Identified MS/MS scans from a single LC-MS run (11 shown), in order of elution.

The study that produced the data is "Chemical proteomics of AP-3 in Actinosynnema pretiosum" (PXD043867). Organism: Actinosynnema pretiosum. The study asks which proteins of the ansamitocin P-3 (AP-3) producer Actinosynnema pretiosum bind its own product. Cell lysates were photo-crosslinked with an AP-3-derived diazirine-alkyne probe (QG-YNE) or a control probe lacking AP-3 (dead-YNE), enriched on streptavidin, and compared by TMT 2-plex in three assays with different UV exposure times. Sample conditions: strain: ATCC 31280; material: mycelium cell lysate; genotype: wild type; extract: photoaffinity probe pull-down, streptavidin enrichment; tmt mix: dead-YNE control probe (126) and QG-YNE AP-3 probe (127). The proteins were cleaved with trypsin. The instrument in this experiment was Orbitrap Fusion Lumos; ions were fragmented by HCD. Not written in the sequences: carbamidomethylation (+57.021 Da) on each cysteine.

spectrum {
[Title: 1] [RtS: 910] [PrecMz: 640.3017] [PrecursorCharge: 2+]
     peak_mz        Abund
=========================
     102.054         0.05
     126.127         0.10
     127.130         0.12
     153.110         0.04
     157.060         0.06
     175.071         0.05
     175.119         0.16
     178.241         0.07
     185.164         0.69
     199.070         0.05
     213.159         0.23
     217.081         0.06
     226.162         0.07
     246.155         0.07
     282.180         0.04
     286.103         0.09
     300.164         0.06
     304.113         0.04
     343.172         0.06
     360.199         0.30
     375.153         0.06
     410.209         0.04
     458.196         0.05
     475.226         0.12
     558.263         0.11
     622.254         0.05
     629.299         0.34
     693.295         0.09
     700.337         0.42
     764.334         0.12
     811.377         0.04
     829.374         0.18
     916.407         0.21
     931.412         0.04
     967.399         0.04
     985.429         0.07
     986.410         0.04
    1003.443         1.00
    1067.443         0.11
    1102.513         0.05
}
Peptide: LVSSEAAM(+15.99)DNAR, probability 0.99
What each peak is: [(102.054, "imm E"), (175.119, "y1"), (185.164, "a2"), (213.159, "b2"), (246.155, "y2"), (282.180, "b3-H2O"), (286.103, "int(SSE-H2O)"), (304.113, "int(SSE)"), (343.172, "y3-NH3"), (360.199, "y3"), (375.153, "int(SSEA)"), (458.196, "y4-NH3"), (475.226, "y4"), (558.263, "y5-CH4SO"), (622.254, "y5"), (629.299, "y6-CH4SO"), (693.295, "y6"), (700.337, "y7-CH4SO"), (764.334, "y7"), (829.374, "y8-CH4SO"), (916.407, "y9-CH4SO"), (1003.443, "y10-CH4SO"), (1067.443, "y10"), (1102.513, "y11-CH4SO")]

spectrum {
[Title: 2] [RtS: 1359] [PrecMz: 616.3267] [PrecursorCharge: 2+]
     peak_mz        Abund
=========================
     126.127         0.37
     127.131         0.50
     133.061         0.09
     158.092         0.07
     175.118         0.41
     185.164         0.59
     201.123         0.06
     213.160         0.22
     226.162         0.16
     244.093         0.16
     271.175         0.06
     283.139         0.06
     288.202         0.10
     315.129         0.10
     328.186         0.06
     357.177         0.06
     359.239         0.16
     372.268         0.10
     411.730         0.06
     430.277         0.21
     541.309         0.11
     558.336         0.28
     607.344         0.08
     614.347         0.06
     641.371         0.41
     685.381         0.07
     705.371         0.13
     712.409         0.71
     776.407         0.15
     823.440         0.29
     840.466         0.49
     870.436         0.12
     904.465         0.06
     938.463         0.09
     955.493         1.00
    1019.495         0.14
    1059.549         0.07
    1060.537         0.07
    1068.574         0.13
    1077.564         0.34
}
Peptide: VLDQAM(+15.99)QAAIR, probability 0.99
What each peak is: [(158.092, "y1-NH3"), (175.118, "y1"), (185.164, "a2"), (213.160, "b2"), (271.175, "y2-NH3"), (288.202, "y2"), (315.129, "int(DQA)"), (328.186, "b3"), (357.177, "int(LDQ)"), (359.239, "y3"), (430.277, "y4"), (541.309, "y5-NH3"), (558.336, "y5"), (641.371, "y6-CH4SO"), (705.371, "y6"), (712.409, "y7-CH4SO"), (776.407, "y7"), (840.466, "y8-CH4SO"), (904.465, "y8"), (955.493, "y9-CH4SO"), (1019.495, "y9"), (1068.574, "y10-CH4SO")]

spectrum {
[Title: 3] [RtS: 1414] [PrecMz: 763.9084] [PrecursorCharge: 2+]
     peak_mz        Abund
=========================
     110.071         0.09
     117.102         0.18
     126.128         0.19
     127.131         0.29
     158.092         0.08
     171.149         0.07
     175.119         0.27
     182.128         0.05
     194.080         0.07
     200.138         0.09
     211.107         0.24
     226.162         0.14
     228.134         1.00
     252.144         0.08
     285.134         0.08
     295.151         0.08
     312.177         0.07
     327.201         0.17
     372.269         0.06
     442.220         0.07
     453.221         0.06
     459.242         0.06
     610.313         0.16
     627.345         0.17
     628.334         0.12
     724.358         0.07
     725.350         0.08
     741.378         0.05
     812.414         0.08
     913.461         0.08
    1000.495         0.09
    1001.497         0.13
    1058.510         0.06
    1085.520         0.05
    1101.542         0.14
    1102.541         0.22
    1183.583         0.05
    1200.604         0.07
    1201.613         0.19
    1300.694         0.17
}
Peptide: VQVVTSTANPAFHR, probability 0.99
What each peak is: [(110.071, "imm H"), (158.092, "y1-NH3"), (175.119, "y1"), (200.138, "a2"), (211.107, "b2-NH3"), (228.134, "b2"), (285.134, "int(FH)"), (295.151, "y2-NH3"), (312.177, "y2"), (327.201, "b3"), (442.220, "y3-NH3"), (453.221, "int(PAFH)"), (459.242, "y3"), (610.313, "y5-NH3"), (724.358, "y6-NH3"), (741.378, "y6"), (812.414, "y7"), (913.461, "y8"), (1000.495, "y9"), (1101.542, "y10"), (1183.583, "y11-NH3"), (1200.604, "y11")]

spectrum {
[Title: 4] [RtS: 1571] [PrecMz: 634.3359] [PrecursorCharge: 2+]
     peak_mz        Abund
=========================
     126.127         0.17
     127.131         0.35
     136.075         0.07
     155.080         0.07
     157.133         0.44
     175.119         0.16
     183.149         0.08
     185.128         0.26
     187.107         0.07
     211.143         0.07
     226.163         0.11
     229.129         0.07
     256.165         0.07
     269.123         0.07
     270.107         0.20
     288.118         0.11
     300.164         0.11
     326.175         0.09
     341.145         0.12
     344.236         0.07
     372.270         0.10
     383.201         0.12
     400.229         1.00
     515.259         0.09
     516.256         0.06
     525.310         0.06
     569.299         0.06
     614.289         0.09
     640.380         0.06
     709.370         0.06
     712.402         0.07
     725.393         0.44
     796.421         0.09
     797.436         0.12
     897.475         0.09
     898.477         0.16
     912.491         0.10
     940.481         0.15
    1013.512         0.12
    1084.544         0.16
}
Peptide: ALADTAPIDGPAR, probability 0.99
What each peak is: [(155.080, "int(GP)"), (157.133, "a2"), (175.119, "y1"), (183.149, "int(PI-CO)"), (185.128, "b2"), (211.143, "int(PI)"), (229.129, "y2-NH3"), (256.165, "b3"), (270.107, "int(DGP)"), (288.118, "int(ADT)"), (341.145, "int(DGPA)"), (383.201, "y4-NH3"), (400.229, "y4"), (515.259, "y5"), (725.393, "y7"), (796.421, "y8"), (897.475, "y9")]

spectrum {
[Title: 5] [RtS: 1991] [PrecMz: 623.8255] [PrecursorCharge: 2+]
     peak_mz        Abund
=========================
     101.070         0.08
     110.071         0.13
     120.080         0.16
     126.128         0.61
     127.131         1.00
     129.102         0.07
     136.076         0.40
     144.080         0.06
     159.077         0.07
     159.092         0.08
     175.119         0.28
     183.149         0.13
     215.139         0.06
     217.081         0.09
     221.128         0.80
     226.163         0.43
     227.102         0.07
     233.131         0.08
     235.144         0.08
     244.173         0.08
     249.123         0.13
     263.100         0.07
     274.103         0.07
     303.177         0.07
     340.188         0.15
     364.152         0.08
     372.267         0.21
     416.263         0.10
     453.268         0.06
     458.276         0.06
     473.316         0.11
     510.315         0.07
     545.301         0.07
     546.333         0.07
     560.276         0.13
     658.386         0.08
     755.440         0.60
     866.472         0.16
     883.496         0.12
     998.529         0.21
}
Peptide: TFDQPLELQR, probability 0.99
What each peak is: [(101.070, "imm Q"), (120.080, "imm F"), (175.119, "y1"), (221.128, "a2"), (249.123, "b2"), (303.177, "y2"), (340.188, "int(PLE)"), (364.152, "b3"), (416.263, "y3"), (453.268, "int(PLEL)"), (545.301, "y4"), (658.386, "y5"), (755.440, "y6"), (866.472, "y7-NH3"), (883.496, "y7"), (998.529, "y8")]

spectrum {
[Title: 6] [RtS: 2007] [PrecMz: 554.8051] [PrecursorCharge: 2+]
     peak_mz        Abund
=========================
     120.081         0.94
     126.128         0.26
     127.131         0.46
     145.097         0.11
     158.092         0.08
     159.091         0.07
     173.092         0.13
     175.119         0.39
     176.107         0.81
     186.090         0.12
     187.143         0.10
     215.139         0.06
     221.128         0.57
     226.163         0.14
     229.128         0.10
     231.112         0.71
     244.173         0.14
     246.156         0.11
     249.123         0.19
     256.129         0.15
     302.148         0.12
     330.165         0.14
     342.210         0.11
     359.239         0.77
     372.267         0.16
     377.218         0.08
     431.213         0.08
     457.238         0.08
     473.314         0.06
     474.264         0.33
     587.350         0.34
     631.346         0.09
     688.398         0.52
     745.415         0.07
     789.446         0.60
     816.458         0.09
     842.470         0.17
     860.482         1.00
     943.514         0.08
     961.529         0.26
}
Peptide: FTATTLDLAR, probability 0.99
What each peak is: [(120.081, "imm F"), (145.097, "int(TA-CO)"), (158.092, "y1-NH3"), (173.092, "int(TA)"), (175.119, "y1"), (187.143, "int(TL-CO)"), (215.139, "int(TL)"), (221.128, "a2"), (229.128, "y2-NH3"), (231.112, "b2-H2O"), (246.156, "y2"), (249.123, "b2"), (302.148, "b3-H2O"), (330.165, "int(TLD)"), (342.210, "y3-NH3"), (359.239, "y3"), (431.213, "int(TTLD)"), (457.238, "y4-NH3"), (474.264, "y4"), (587.350, "y5"), (688.398, "y6"), (789.446, "y7"), (842.470, "y8-H2O"), (860.482, "y8"), (943.514, "y9-H2O"), (961.529, "y9")]

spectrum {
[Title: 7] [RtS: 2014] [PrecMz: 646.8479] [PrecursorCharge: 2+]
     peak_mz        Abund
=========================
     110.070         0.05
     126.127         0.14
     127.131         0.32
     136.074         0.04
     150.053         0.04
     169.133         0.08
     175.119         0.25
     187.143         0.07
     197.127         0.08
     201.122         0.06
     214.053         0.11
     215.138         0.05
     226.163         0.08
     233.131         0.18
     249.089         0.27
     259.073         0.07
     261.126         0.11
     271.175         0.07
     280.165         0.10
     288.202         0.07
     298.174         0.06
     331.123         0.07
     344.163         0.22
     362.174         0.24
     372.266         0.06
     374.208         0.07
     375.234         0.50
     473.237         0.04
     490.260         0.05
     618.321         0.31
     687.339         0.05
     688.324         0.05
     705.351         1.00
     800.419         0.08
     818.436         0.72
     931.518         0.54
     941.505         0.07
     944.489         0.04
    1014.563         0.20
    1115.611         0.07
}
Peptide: ITM(+15.99)LLSGADSIR, probability 0.99
What each peak is: [(175.119, "y1"), (187.143, "a2"), (197.127, "b2-H2O"), (201.122, "int(LS)"), (215.138, "b2"), (233.131, "int(M(+15.99)L-CO)"), (249.089, "int(TM(+15.99))"), (261.126, "int(M(+15.99)L)"), (271.175, "y2-NH3"), (288.202, "y2"), (298.174, "b3-CH4SO"), (331.123, "int(SGAD)"), (344.163, "b3-H2O"), (362.174, "b3"), (374.208, "int(M(+15.99)LL)"), (375.234, "y3"), (473.237, "y4-NH3"), (490.260, "y4"), (618.321, "y6"), (687.339, "y7-H2O"), (688.324, "y7-NH3"), (705.351, "y7"), (800.419, "y8-H2O"), (818.436, "y8"), (931.518, "y9")]

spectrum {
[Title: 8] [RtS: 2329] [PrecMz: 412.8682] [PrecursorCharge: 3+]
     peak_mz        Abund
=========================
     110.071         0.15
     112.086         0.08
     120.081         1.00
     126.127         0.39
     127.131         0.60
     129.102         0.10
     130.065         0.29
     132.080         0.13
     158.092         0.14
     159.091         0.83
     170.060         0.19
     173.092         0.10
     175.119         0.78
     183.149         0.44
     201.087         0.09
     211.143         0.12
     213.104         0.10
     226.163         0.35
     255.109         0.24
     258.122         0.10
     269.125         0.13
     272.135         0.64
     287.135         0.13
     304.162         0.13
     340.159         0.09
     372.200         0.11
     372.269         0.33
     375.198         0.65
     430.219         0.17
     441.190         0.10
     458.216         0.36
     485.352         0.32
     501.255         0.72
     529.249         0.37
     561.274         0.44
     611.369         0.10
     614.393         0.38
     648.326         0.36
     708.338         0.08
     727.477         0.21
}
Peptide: RDWAFWAER, probability 0.99
What each peak is: [(112.086, "imm R-NH3"), (120.081, "imm F"), (158.092, "y1-NH3"), (159.091, "imm W"), (173.092, "int(AE-CO)"), (175.119, "y1"), (201.087, "int(AE)"), (255.109, "b2-NH3"), (258.122, "int(WA)"), (272.135, "b2"), (287.135, "y2-NH3"), (304.162, "y2"), (375.198, "y3"), (430.219, "a3"), (441.190, "b3-NH3"), (458.216, "b3"), (501.255, "a4"), (529.249, "b4"), (561.274, "y4"), (708.338, "y5")]

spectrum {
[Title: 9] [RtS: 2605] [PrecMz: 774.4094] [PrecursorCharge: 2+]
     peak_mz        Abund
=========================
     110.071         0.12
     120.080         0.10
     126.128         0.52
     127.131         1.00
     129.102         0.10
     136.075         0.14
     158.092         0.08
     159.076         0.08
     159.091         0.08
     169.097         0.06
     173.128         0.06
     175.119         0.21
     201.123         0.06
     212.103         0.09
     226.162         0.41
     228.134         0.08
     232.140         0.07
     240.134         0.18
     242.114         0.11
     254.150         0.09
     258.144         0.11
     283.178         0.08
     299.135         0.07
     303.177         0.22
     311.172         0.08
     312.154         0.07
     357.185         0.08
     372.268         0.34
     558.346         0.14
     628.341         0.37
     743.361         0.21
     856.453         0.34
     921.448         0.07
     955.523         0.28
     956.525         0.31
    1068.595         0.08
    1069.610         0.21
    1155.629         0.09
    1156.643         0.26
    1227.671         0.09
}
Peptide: VGTASLVLDM(+15.99)IEAGR, probability 0.90
What each peak is: [(129.102, "a2"), (158.092, "y1-NH3"), (175.119, "y1"), (232.140, "y2"), (240.134, "b3-H2O"), (258.144, "b3"), (303.177, "y3"), (311.172, "b4-H2O"), (628.341, "y6-CH4SO"), (856.453, "y8-CH4SO"), (955.523, "y9-CH4SO"), (956.525, "y9-CH4SO M+1"), (1155.629, "y11-CH4SO")]

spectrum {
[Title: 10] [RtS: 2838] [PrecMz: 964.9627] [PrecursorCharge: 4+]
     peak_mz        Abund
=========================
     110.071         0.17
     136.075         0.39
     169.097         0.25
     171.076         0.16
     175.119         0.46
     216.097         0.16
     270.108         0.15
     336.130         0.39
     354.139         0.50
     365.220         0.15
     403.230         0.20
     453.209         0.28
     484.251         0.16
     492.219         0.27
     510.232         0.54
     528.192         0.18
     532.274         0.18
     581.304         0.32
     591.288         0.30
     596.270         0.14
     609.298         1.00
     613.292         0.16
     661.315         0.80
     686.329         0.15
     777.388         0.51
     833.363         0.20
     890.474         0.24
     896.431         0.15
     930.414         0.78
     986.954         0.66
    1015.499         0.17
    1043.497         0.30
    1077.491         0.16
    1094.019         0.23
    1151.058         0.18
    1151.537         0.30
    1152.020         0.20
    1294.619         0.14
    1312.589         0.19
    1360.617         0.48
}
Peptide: ESHVGVPALTSTDYVNTIPTEREPWFPGDEEVER, probability 0.99
What each peak is: [(110.071, "imm H"), (136.075, "imm Y"), (169.097, "int(PA)"), (175.119, "y1"), (216.097, "int(NT)"), (270.108, "int(PGD)"), (336.130, "b3-H2O"), (354.139, "b3"), (403.230, "y3"), (453.209, "b4"), (484.251, "int(PTER)"), (492.219, "b5-H2O"), (510.232, "b5"), (528.192, "int(PGDEE)"), (532.274, "y4"), (581.304, "b12-H2O 2+"), (591.288, "b6-H2O"), (609.298, "b6"), (613.292, "int(PTERE)"), (661.315, "y5"), (777.388, "b8"), (833.363, "y7"), (890.474, "b9"), (930.414, "y8"), (986.954, "y16 2+"), (1043.497, "y17 2+"), (1077.491, "y9"), (1094.019, "y18 2+"), (1294.619, "b13"), (1360.617, "y11")]

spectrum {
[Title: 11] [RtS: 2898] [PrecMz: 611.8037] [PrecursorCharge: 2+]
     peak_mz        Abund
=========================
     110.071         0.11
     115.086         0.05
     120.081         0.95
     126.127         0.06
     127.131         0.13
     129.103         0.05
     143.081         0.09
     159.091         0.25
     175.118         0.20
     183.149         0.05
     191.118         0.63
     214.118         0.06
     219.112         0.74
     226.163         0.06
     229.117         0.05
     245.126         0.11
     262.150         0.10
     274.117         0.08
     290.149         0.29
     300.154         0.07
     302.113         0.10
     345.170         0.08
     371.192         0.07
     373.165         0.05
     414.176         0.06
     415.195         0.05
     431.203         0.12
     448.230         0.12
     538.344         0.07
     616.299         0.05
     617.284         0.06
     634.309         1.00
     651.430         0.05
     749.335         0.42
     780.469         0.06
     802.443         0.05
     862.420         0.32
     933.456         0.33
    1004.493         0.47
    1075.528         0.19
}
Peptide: FAAALDWWSR, probability 0.99
What each peak is: [(115.086, "int(AA-CO)"), (120.081, "imm F"), (143.081, "int(AA)"), (159.091, "imm W"), (175.118, "y1"), (191.118, "a2"), (214.118, "int(AAA)"), (219.112, "b2"), (229.117, "int(LD)"), (245.126, "y2-NH3"), (262.150, "y2"), (274.117, "int(WS)"), (290.149, "b3"), (300.154, "int(ALD)"), (302.113, "int(DW)"), (345.170, "int(WW-CO)"), (371.192, "int(AALD)"), (373.165, "int(WW)"), (415.195, "int(LDW)"), (431.203, "y3-NH3"), (448.230, "y3"), (616.299, "y4-H2O"), (617.284, "y4-NH3"), (634.309, "y4"), (749.335, "y5"), (862.420, "y6"), (933.456, "y7"), (1004.493, "y8"), (1075.528, "y9")]